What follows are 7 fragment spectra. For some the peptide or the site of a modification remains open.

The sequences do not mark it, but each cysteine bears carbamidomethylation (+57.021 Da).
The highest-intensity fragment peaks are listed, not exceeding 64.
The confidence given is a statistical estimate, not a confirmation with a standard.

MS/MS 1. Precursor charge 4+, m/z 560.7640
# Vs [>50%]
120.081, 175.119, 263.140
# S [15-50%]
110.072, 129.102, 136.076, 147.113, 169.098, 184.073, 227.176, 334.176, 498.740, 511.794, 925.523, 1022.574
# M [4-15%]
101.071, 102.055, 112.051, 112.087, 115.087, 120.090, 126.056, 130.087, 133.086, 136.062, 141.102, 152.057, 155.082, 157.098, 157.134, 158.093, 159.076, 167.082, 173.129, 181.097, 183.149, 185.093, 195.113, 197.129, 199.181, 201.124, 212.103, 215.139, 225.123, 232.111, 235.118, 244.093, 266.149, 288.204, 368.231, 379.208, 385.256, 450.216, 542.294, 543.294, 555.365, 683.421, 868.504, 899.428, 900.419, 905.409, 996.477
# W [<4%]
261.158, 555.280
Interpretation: LQHPSAAS(+79.97)TSALPSEEHELR (0.35); alternatively LQHPS(+79.97)AASTSALPSEEHELR (0.20); alternatively LQHPSAASTS(+79.97)ALPSEEHELR (0.15); alternatively LQHPSAAST(+79.97)SALPSEEHELR (0.15)
Annotation for the leading candidate:
ion	m/z
y1	175.119
imm. H	110.072
y8 2+	498.740
y8	996.477
imm. E	102.055
imm. R-NH3	112.087
imm. Q	101.071
y7	899.428
b3	379.208
y2	288.204
y7 2+	450.216
y1-NH3	158.093
b2-NH3	225.123
y9 2+	555.280

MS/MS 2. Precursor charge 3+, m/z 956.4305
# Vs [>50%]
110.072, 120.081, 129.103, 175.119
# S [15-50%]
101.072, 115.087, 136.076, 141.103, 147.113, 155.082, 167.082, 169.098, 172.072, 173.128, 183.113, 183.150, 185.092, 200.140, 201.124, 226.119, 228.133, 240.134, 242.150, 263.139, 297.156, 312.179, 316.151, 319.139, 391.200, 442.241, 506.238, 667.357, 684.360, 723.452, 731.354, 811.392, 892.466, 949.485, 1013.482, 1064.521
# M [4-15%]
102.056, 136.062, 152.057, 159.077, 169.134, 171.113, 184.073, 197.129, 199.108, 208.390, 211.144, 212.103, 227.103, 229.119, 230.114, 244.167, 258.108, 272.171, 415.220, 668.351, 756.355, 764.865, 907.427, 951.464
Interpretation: NIS(+79.97)DTQLAHAASAHELDGPGAPQPSM(+15.99)R (0.45); alternatively NISDTQLAHAAS(+79.97)AHELDGPGAPQPSM(+15.99)R (0.30); alternatively NISDT(+79.97)QLAHAASAHELDGPGAPQPSM(+15.99)R (0.15)
Annotation for the leading candidate:
ion	m/z
imm. H	110.072
y1	175.119
a2	200.140
y10-CH4SO	949.485
y6	731.354
PGA internal	226.119
b3-H3PO4	297.156
imm. Q	101.072
y10	1013.482
y9-CH4SO	892.466
y4	506.238
y4-CH4SO	442.241
b2	228.133
AAS internal	230.114
GPG internal	212.103
imm. E	102.056
b15-H3PO4 2+	764.865
b18-H3PO4 2+	907.427

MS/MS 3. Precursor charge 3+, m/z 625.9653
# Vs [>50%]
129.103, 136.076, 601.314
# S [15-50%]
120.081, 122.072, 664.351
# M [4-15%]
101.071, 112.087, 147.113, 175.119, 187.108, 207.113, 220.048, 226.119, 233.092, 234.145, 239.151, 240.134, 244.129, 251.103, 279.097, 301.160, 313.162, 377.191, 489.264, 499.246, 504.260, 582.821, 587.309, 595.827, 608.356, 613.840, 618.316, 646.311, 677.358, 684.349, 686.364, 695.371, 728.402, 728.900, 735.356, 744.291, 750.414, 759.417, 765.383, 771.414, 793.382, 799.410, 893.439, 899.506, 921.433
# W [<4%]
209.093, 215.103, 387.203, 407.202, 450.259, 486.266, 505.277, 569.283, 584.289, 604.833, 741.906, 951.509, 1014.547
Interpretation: YDKYGRPLTT(+79.97)PPMTR (0.90); alternatively YDKYGRPLT(+79.97)TPPMTR (0.10)
Annotation for the leading candidate:
ion	m/z
imm. Y	136.076
y5	601.314
y1	175.119
y4	504.260
a2	251.103
b12-H3PO4 2+	686.364
YGR internal	377.191
b12 2+	735.356
y5 2+	301.160
b2	279.097
y6-H3PO4	684.349
y13 2+	799.410
y13-H3PO4 2+	750.414
imm. R-NH3	112.087
y3	407.202
y11-H3PO4 2+	604.833
y5-NH3	584.289

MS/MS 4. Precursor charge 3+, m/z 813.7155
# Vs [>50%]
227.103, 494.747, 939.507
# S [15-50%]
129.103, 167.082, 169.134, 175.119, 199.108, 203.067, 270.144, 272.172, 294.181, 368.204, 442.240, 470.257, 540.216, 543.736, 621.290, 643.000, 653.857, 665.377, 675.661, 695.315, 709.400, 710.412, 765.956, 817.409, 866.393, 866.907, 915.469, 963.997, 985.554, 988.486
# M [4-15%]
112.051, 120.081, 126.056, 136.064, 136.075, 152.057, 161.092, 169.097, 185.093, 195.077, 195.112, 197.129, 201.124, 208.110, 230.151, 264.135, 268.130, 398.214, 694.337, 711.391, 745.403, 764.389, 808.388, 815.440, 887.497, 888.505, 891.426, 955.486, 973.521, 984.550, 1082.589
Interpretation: TSPEPPVPDDQRT(+79.97)PPPPTFAGR (0.90)
Annotation:
ion	m/z
y9	939.507
y18-H3PO4 2+	963.997
y15-H3PO4 2+	817.409
y1	175.119
PPV internal	294.181
y12-H3PO4 2+	653.857
y17-H3PO4 2+	915.469
y9 2+	470.257
PPVPDD internal	621.290
y15 2+	866.393
y7	745.403
a2	161.092
imm. F	120.081
y12-NH3 2+	694.337
b3-H2O	268.130

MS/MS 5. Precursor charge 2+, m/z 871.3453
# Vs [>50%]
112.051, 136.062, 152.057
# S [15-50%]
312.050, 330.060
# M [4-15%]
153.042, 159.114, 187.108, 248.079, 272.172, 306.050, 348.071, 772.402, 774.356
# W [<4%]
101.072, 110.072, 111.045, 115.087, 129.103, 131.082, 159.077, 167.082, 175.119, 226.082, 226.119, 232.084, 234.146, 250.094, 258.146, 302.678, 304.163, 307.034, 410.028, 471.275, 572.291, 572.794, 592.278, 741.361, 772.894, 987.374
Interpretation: SVAS(+79.97)PQSSASGYTS(+79.97)PR (0.65); alternatively SVAS(+79.97)PQSSAS(+79.97)GYTSPR (0.05); alternatively SVAS(+79.97)PQSSASGYT(+79.97)SPR (0.05)
Annotation for the leading candidate:
ion	m/z
y2	272.172
b2	187.108
a2	159.114
y1	175.119
b3	258.146
imm. Q	101.072
y9-H2O	987.374

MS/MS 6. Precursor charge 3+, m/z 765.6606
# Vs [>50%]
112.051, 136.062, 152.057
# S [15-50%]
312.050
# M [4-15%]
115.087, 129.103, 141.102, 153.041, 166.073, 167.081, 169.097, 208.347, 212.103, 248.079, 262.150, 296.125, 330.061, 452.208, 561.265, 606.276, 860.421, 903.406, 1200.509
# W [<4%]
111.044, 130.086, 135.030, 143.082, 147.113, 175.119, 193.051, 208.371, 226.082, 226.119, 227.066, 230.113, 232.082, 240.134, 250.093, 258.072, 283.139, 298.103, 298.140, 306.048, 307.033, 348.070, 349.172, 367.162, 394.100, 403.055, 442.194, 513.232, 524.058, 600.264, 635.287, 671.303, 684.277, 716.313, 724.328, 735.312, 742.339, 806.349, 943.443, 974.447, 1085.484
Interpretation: AASASETAAPAPS(+79.97)EAPAEQESDK (0.90)
Annotation:
ion	m/z
y8	903.406
y8 2+	452.208
b3-H2O	212.103
a2	115.087
y1-H2O	129.103
y5	606.276
y1	147.113
b8-H2O	671.303
b3	230.113
b2	143.082
y9	974.447
b7-H2O	600.264
y7	806.349
y3	349.172
y6	735.312
b9-H2O	742.339
y12-H3PO4 2+	635.287
y1-NH3	130.086
b4-H2O	283.139
y12 2+	684.277
y10-H2O	1085.484

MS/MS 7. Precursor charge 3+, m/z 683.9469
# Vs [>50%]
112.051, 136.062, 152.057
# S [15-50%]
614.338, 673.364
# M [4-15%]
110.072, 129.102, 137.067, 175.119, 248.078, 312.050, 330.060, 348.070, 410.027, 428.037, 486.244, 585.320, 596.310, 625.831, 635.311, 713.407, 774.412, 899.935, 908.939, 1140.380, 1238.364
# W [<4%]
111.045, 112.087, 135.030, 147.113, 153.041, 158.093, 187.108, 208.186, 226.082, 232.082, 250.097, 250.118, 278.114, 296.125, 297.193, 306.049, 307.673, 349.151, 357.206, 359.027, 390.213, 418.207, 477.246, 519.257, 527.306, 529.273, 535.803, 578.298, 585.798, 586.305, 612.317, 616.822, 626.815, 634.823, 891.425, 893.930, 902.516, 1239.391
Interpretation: (-17.03)-QNDNRS(+79.97)DDDDVVSSHRK (0.90)
Annotation:
ion	m/z
y5	614.338
y1-H2O	129.102
y6	713.407
b10-H3PO4	1140.380
imm. H	110.072
b10	1238.364
y5 2+	307.673
y4	527.306
imm. R-NH3	112.087
y6 2+	357.206
b2	226.082
y1	147.113

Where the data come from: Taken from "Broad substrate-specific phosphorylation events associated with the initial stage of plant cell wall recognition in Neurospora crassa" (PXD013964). This sample is of Neurospora crassa origin. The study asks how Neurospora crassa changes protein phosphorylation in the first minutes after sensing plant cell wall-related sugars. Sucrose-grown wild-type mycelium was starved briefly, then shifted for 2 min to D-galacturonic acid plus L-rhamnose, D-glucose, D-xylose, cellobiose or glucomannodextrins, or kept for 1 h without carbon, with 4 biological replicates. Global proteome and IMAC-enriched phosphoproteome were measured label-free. Protein cleavage by trypsin. The instrument was Q Exactive.